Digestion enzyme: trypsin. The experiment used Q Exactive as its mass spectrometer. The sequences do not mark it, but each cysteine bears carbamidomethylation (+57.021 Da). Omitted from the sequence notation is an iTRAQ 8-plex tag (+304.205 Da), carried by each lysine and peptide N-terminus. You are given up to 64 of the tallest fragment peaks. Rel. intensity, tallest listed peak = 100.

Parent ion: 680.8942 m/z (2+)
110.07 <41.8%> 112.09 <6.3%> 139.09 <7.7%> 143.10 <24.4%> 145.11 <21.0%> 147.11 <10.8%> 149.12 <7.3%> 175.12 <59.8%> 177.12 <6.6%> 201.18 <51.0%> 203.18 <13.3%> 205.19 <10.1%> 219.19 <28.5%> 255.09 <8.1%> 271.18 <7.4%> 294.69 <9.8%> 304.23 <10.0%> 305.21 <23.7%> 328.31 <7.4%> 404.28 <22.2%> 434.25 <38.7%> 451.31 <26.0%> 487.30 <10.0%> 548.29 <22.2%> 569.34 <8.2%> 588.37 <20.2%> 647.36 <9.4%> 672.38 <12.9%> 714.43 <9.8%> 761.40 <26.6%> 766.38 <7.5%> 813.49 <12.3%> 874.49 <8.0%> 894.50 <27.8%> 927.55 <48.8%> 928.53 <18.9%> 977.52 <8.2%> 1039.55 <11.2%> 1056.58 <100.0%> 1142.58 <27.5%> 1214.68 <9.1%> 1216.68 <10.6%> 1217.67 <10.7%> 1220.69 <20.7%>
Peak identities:
ion	m/z
immonium R-NH3	112.09
y1	175.12
y2-NH3	271.18
b1	434.25
y4	487.30
b2	548.29
b3	647.36
precursor-NH3^2	672.38
y6	714.43
b4	761.40
y7	813.49
b5	874.49
y8	927.55
b7-NH3	1056.58
Candidates, best first:
1. ENVNLAQIR (0.99)
Modifications: only the fixed ones
Elemental formula: C51[13C]7H101N18[15N]O18
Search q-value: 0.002